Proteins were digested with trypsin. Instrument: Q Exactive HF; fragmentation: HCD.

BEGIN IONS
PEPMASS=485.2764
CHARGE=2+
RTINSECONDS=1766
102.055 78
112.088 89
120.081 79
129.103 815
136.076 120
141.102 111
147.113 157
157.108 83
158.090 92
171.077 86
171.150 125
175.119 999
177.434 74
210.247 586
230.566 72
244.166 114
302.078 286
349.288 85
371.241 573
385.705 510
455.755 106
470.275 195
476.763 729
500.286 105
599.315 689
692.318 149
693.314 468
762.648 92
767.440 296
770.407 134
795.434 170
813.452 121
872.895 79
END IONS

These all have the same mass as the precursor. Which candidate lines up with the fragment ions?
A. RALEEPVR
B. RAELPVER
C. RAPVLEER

Best fit: A
Matches among the b and y ions: 7 for A, 5 for B and 3 for C.

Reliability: 99%
Peak identities: y(1) at 175.119, y(3) at 371.241, y(4) at 500.286, y(7) at 813.452, b(4) at 470.275, b(5) at 599.315, b(7) at 795.434, y(1)-H2O at 157.108, y(1)-NH3 at 158.090, a(7) at 767.440, precursor-NH3++ at 476.763, E immonium at 102.055, R-NH3 immonium at 112.088